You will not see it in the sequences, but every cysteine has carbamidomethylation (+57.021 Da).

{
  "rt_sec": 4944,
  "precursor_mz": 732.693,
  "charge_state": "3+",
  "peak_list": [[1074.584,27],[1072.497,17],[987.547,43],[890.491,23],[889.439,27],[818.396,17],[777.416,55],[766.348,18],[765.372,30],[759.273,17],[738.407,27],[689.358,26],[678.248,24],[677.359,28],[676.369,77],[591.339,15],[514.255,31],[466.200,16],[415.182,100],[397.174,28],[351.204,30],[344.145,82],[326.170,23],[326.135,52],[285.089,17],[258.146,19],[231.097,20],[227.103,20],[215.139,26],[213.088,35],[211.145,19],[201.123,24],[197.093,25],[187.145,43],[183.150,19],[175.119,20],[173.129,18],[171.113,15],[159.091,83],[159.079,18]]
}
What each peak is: y3 +FGK (351.204) | y6 +PDL (676.369) | y7 +T (777.416) | y8 +I (890.491) | y9 +P (987.547) | y10 +S (1074.584) | b3 +[+42.0106]-ATE (344.145) | b4 +A (415.182) | b5 +V (514.255) | b2-H2O (197.093) | b3-H2O (326.135) | b4-H2O (397.174) | AV internal (171.113) | PI-CO internal (183.150) | IT-CO internal (187.145) | PI internal (211.145) | PD internal (213.088) | IT internal (215.139) | TE internal (231.097) | PDL internal (326.170) | immonium W (159.091)
Possible peptides:
1. [+42.0106]-ATEAVYGSWDSPITPDLFGK, 90%
PTMs: acetylation on the N-terminus
Calculated mass: 2195.0423 Da
Share of listed intensity explained: 68%
Bond coverage: 9 of 19
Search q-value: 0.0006
Precursor neutral mass: 2195.057 Da

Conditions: The enzyme used for digestion was trypsin. Peptide fragmentation: HCD.